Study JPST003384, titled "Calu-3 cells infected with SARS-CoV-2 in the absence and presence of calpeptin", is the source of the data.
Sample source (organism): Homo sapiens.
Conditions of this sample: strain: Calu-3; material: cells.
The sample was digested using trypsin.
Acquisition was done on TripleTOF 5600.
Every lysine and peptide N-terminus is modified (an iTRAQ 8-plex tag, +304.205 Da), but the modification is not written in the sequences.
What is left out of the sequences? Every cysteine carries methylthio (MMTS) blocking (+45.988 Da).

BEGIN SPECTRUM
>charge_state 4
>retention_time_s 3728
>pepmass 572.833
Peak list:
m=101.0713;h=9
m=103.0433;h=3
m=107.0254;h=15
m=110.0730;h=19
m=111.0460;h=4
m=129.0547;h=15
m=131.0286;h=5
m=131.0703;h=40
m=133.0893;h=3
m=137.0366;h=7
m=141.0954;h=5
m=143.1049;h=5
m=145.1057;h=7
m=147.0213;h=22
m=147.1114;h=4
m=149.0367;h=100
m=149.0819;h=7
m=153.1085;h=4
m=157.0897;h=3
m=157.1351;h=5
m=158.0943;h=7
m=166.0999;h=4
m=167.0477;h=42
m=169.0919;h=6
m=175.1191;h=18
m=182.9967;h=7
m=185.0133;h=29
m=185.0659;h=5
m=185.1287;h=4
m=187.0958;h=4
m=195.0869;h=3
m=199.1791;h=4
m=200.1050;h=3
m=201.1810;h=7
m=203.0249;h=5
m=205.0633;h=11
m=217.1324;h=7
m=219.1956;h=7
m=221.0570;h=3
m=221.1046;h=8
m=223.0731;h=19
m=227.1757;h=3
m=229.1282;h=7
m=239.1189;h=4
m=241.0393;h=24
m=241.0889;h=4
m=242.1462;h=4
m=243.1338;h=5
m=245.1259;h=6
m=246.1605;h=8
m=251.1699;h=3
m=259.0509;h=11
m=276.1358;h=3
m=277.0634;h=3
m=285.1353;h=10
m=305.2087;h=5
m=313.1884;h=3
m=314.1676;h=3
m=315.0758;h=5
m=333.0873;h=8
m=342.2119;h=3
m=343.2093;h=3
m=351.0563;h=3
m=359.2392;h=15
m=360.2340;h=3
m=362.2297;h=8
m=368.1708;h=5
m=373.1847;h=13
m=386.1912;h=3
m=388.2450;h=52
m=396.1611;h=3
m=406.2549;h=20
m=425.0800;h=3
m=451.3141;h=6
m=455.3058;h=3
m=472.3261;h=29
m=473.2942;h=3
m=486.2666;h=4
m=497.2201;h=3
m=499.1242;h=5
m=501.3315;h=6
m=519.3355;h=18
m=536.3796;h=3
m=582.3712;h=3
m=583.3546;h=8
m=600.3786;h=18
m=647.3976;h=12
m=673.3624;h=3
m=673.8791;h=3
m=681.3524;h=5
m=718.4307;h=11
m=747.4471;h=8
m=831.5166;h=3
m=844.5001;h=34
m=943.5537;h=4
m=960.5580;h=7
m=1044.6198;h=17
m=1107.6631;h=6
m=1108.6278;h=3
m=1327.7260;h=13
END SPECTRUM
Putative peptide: TLQALEFHTVPFQLLAR
Chance of being right: 99%
Other candidates: -
Mods: only the fixed ones
Elemental formula: C100[13C]7H170N27[15N]O27
Calculated mass: 2287.2995 Da
Matched intensity: 33%
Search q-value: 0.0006
Species: Homo sapiens
Neutral mass: 2287.303 Da
Marked peaks: y7 at 844.5001, y4 at 472.3261, b1 at 406.2549, imm H at 110.0730, b2 at 519.3355, y1 at 175.1191, y5 at 600.3786, y9 at 1044.6198, y3 at 359.2392, b9-H2O at 1327.7260, int(PFQ) at 373.1847, b3 at 647.3976, b4 at 718.4307, imm Q at 101.0713, y2 at 246.1605, y5-NH3 at 583.3546, y6 at 747.4471, b6 at 960.5580, y2-NH3 at 229.1282, y1-NH3 at 158.0943, b2-H2O at 501.3315, intact tag at 305.2087, int(PFQL) at 486.2666, y8 at 943.5537, b9++ at 673.3624, y3-NH3 at 342.2119, y4-NH3 at 455.3058, int(ALE) at 314.1676, b5 at 831.5166